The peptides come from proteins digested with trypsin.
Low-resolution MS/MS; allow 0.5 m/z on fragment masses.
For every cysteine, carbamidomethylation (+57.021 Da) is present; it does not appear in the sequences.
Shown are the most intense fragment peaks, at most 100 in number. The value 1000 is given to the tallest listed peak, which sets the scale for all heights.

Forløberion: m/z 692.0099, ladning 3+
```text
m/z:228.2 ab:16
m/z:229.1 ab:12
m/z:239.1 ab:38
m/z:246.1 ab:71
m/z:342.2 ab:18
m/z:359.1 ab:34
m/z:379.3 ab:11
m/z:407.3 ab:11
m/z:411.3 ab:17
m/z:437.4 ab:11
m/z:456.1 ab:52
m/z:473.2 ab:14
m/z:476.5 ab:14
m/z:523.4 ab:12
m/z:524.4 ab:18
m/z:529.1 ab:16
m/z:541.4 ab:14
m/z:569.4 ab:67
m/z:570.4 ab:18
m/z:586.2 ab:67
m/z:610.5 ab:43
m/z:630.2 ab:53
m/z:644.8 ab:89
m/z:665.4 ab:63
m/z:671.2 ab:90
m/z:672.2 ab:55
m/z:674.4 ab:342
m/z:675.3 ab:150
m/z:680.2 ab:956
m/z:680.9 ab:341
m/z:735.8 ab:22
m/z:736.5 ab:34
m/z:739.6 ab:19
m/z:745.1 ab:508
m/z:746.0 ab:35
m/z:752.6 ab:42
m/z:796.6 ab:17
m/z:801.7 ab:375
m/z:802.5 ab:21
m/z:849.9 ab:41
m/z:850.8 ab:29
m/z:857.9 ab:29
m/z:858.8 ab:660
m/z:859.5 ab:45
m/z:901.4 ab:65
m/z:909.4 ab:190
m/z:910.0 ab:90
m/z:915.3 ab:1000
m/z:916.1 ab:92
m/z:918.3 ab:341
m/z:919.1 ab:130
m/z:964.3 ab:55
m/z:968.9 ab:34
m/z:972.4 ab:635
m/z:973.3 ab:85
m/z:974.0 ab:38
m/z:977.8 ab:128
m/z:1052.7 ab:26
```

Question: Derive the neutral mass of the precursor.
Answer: Subtract 1.00728 from the m/z and multiply the result by 3: 2073.008 Da.

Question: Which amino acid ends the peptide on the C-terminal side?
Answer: Lysine (K).

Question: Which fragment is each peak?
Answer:
680.2: y11++
745.1: y12++
801.7: y13++
858.8: y14++
972.4: y16++
359.1: b3
586.2: b5
964.3: b16++
671.2: y11-H2O++
735.8: y12-H2O++
456.1: b4-NH3
915.3: y15++ or b15++

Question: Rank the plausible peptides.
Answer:
* MNLNIETTTQDKFYEVK (confidence 99%)

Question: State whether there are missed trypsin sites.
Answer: 1, after K12.

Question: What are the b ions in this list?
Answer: b3, b5 and b16.

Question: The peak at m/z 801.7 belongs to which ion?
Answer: m/z 801.7 is labelled y13++, which refers to the last 13 residues (IETTTQDKFYEVK), charge 2+.

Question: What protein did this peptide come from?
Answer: Anti-sigma-B factor antagonist (rsbV, P66837), residues 1 to 17.